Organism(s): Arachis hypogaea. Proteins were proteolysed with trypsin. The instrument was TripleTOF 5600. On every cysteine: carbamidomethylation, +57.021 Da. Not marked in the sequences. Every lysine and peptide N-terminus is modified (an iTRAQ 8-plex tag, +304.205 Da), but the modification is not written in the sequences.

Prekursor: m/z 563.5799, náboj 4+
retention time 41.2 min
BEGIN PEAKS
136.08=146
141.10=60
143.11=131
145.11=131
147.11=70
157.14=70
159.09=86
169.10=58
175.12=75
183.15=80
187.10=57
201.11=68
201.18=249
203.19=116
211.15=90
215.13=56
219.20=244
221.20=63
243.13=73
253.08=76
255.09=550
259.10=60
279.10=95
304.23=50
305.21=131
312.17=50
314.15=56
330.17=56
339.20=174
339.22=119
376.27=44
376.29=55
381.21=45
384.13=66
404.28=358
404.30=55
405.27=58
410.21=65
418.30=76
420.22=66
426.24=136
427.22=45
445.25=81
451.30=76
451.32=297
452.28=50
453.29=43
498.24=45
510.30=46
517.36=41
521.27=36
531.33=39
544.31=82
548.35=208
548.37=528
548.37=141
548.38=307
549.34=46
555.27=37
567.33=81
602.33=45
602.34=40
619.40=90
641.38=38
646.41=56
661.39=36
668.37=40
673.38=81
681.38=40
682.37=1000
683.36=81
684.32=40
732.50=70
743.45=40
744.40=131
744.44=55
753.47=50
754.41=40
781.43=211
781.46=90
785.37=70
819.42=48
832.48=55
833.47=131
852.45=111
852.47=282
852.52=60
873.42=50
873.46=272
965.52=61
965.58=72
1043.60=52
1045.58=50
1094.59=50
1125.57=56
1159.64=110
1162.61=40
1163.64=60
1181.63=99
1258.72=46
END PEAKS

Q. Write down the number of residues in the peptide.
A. A total of 15 residues.

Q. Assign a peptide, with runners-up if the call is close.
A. VYDVAIESPLQLAPK 99%

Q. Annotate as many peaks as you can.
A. intact tag (305.21), internal-PLQ (339.20), a1 (376.29), b1 (404.28), internal-SPLQ (426.24), internal-IESP (427.22), y1 (451.32), y2 (548.37), b2-H2O (549.34), y3 (619.40), b3 (682.37), y4 (732.50), b4 (781.43), b5 (852.47), b7 (1094.59), b8-H2O (1163.64), b8 (1181.63)